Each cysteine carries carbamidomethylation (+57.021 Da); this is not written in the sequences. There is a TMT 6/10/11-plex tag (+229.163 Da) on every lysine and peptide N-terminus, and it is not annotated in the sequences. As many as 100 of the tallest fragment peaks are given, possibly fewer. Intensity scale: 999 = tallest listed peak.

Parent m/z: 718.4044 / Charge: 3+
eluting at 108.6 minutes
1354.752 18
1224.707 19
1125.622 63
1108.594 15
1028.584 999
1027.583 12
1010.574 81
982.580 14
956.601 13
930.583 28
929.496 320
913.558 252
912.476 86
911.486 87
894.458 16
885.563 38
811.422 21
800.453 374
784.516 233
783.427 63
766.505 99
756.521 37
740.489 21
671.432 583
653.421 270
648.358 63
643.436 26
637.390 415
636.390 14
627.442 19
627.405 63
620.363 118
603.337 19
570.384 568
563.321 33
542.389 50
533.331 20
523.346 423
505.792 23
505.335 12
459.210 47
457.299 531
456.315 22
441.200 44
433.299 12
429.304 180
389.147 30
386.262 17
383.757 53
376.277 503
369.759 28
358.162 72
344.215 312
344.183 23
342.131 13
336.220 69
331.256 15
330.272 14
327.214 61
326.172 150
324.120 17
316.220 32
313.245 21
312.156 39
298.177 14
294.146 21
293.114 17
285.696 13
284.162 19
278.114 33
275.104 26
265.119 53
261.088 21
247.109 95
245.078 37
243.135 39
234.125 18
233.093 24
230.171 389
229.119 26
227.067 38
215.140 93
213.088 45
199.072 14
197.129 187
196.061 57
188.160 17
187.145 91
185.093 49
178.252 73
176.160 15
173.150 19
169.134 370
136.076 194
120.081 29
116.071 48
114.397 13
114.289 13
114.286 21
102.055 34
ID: NIITLEDPVEYNFK
P(correct): 99%
PTMs: only the fixed ones; Explained intensity: 87%; Backbone bonds with an ion: 12 of 13; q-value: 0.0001; Stretches of unproven order: P8-V9
Labelled peaks: 102.055 (immonium E); 120.081 (immonium F); 136.076 (immonium Y); 169.134 (internal PV-CO); 185.093 (internal DP-CO); 187.145 (internal IT-CO); 197.129 (internal PV); 213.088 (internal DP); 215.140 (internal IT); 227.067 (internal ED-H2O); 229.119 (internal VE); 230.171 (whole tag); 243.135 (internal LE); 245.078 (internal ED); 265.119 (internal EY-CO); 275.104 (internal EY-H2O); 278.114 (internal YN); 293.114 (internal EY); 312.156 (internal DPV); 316.220 (a(1)); 324.120 (internal EDP-H2O); 326.172 (internal PVE); 342.131 (internal EDP); 344.183 (internal TLE); 344.215 (b(1)); 358.162 (internal LED); 376.277 (y(1)); 429.304 (a(2)); 441.200 (internal EDPV); 457.299 (b(2)); 459.210 (internal TLED); 505.335 (y(2)-H2O); 523.346 (y(2)); 542.389 (a(3)); 570.384 (b(3)); 620.363 (y(3)-NH3); 637.390 (y(3)); 643.436 (a(4)); 653.421 (b(4)-H2O); 671.432 (b(4)); 756.521 (a(5)); 766.505 (b(5)-H2O); 783.427 (y(4)-NH3); 784.516 (b(5)); 800.453 (y(4)); 885.563 (a(6)); 911.486 (y(5)-H2O); 912.476 (y(5)-NH3); 913.558 (b(6)); 929.496 (y(5)); 1010.574 (b(7)-H2O); 1028.584 (b(7)); 1224.707 (b(9))

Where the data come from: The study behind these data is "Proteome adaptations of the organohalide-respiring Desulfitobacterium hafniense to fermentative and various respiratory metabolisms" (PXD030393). Sampled organism(s): Desulfitobacterium hafniense DCB-2. Experimental condition: strain: DCB-2; material: cells; extract: OFF-Gel peptide fraction; fraction: 01. Digestion: trypsin. The peptide ions were fragmented by HCD; the mass spectrometer was Orbitrap Fusion Lumos.